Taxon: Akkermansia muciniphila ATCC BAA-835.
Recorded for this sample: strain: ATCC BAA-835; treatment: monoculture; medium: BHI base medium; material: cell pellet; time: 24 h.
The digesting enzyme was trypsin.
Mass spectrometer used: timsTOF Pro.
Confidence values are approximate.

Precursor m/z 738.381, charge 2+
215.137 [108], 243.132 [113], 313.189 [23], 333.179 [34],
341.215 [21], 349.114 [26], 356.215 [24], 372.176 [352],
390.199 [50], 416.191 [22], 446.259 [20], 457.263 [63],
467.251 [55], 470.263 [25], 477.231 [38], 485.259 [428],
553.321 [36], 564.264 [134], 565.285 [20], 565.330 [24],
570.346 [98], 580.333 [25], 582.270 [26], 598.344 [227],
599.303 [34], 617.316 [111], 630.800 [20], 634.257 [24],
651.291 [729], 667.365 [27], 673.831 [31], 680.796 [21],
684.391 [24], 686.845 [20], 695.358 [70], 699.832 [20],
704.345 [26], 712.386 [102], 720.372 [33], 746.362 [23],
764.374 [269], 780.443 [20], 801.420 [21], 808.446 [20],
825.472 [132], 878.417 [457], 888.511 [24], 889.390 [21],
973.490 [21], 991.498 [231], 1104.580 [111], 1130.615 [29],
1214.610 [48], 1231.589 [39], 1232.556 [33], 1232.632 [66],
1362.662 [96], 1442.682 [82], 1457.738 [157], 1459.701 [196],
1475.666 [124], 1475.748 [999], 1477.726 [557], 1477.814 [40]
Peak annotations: 390.199 y3 +NEK; 477.231 y4 +S; 564.264 y5 +S; 651.291 y6 +S; 764.374 y7 +I; 878.417 y8 +N; 991.498 y9 +L; 1104.580 y10 +L; 617.316 y11++ +E; 1362.662 y12 +E; 243.132 b2 +LE; 372.176 b3 +E; 485.259 b4 +L; 598.344 b5 +L; 712.386 b6 +N; 825.472 b7 +I; 634.257 y6-NH3; 746.362 y7-H2O; 973.490 y9-H2O; 467.251 b4-H2O; 580.333 b5-H2O; 695.358 b6-NH3; 808.446 b7-NH3; 215.137 a2; 457.263 a4; 570.346 a5; 684.391 a6; 1475.748 prec; 341.215 internal LLN; 356.215 internal ELL; 470.263 internal ELLN
Interpretation: LEELLNISSSNEK, 0.99
Mods: none
Matched intensity: 73%
Cleavages seen: 10 of 12
Source protein: Diadenylate cyclase (dacA, B2UNC7)
Species: Akkermansia muciniphila